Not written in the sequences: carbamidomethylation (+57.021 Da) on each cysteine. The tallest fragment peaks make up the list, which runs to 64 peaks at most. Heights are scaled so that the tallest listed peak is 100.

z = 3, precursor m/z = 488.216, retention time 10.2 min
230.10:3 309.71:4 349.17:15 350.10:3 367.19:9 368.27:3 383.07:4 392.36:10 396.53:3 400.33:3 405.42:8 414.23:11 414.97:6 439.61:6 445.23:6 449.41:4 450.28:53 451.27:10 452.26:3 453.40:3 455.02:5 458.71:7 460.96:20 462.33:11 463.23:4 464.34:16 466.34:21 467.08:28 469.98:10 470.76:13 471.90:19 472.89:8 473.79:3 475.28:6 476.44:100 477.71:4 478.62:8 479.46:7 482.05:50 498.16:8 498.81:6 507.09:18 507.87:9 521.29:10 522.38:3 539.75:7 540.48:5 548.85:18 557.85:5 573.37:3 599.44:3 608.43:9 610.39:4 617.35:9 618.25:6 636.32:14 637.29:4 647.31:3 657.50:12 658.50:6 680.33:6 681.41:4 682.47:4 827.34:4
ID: TQHPTDM[Oxidation]N[Deamidated]ATSSR, 0.98
PTMs: oxidation on M7 and deamidation on N8
Molecular formula: C56H91N19O25S
Theoretical neutral mass: 1461.6154 Da
Intensity explained: 45%
Measured neutral mass: 1461.626 Da
Residues the ladder does not order: T1-Q2, T5-D6, S11-R13
Annotated peaks:
230.10 3 b2
309.71 4 none
349.17 15 y3
350.10 3 y3 iso1
367.19 9 b3
368.27 3 b3 iso1
383.07 4 none
392.36 10 y7^2
396.53 3 none
400.33 3 none
405.42 8 b7-H2O^2
414.23 11 b7^2
414.97 6 none
439.61 6 none
445.23 6 none
449.41 4 none
450.28 53 y4
451.27 10 y4 iso1
452.26 3 none
453.40 3 none
455.02 5 none
458.71 7 none
460.96 20 none
462.33 11 none
463.23 4 none
464.34 16 b4
466.34 21 none
467.08 28 none
469.98 10 none
470.76 13 none
471.90 19 b8^2
472.89 8 none
473.79 3 none
475.28 6 none
476.44 100 none
477.71 4 none
478.62 8 none
479.46 7 none
482.05 50 prec-H2O^3
498.16 8 none
498.81 6 none
507.09 18 b9^2
507.87 9 none
521.29 10 y5
522.38 3 y5 iso1
539.75 7 none
540.48 5 none
548.85 18 y10^2 or b10-H2O^2
557.85 5 b10^2
573.37 3 none
599.44 3 none
608.43 9 y11-H2O^2
610.39 4 none
617.35 9 y11^2
618.25 6 none
636.32 14 y6
637.29 4 y6 iso1
647.31 3 none
657.50 12 none
658.50 6 none
680.33 6 b6
681.41 4 none
682.47 4 none
827.34 4 b7

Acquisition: Conditions of this sample: run type: standard; material: synthetic tryptic peptide pool. The measurements used Orbitrap Fusion ETD as the mass spectrometer and CID for fragmentation. The fragment scans are low resolution (about ±0.5 m/z). These are synthetic peptides, not a digest.